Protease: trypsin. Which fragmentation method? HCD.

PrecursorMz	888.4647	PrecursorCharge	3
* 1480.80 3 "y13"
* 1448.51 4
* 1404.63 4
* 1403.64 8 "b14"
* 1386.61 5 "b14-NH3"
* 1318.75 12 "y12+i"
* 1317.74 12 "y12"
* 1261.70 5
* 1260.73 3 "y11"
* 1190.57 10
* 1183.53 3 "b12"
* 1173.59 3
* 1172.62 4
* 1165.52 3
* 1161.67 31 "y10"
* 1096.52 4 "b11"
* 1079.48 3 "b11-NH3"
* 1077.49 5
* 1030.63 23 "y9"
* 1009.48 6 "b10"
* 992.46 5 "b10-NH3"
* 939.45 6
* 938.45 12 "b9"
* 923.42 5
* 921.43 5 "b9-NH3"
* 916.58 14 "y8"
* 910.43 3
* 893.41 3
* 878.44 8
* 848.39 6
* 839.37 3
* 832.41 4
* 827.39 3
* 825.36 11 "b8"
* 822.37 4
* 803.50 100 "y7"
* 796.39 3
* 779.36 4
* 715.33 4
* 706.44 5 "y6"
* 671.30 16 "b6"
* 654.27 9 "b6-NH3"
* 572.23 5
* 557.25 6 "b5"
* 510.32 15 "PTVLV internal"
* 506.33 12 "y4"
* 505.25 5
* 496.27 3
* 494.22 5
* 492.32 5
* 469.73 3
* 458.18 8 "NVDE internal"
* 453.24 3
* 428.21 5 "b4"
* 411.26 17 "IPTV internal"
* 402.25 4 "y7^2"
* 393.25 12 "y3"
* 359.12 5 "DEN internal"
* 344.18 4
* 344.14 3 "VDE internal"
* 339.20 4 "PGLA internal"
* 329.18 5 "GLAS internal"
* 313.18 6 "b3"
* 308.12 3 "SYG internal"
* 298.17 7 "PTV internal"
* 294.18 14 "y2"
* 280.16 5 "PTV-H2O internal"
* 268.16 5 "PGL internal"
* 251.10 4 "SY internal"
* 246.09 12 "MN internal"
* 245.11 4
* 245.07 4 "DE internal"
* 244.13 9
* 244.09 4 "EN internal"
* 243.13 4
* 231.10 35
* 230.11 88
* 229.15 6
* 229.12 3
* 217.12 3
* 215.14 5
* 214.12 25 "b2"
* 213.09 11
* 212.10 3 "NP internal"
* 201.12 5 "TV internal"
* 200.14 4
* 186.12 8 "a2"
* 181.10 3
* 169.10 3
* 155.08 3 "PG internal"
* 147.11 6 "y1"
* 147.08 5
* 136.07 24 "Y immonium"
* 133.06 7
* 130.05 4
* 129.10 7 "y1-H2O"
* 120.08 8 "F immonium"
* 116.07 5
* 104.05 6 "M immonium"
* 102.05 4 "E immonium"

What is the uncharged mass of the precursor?
From (m/z − 1.00728) × 3 we get 2662.372 Da.

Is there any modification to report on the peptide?
Negative.

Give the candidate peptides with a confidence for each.
VNVDENPGLASSYGVMNIPTVLVFK
Probability: 99%
Competing matches: -

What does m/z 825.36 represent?
It is b8 at m/z 825.36: the first 8 residues (VNVDENPG), charge 1+.

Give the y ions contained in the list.
y1, y2, y3, y4, y6, y7, y8, y9, y10, y11, y12 and y13.

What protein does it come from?
Thioredoxin (trxA, A0ABX6J4H9), residues 56 to 80.